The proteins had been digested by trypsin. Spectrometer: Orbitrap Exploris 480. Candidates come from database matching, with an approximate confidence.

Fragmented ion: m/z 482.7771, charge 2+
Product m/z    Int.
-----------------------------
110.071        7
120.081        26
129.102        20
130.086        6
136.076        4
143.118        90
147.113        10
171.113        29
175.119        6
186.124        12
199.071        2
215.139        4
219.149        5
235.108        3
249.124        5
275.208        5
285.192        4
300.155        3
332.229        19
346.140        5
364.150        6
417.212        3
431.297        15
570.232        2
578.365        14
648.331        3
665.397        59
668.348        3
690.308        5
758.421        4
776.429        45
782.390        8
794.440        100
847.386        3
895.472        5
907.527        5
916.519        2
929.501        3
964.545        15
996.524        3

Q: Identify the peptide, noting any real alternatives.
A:
* GLESFVGKK (near certain, 99%)

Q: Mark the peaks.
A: 120.081 is imm F; 129.102 is y1-H2O; 130.086 is y1-NH3; 143.118 is a2; 147.113 is y1; 171.113 is b2; 186.124 is int(GK); 235.108 is int(SF); 275.208 is y2; 285.192 is int(VGK); 300.155 is b3; 332.229 is y3; 346.140 is int(ESF-H2O); 364.150 is int(ESF); 431.297 is y4; 578.365 is y5; 665.397 is y6; 776.429 is y7-H2O; 794.440 is y7; 907.527 is y8; 964.545 is precursor

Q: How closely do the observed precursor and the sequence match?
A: Expected m/z 482.7767; deviation +0.7 ppm.

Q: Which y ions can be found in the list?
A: y1, y2, y3, y4, y5, y6, y7 and y8.

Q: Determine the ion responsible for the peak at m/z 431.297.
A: m/z 431.297 is identified as y4, representing the last 4 residues (VGKK), charge 1+.

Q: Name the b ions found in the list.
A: b2 and b3.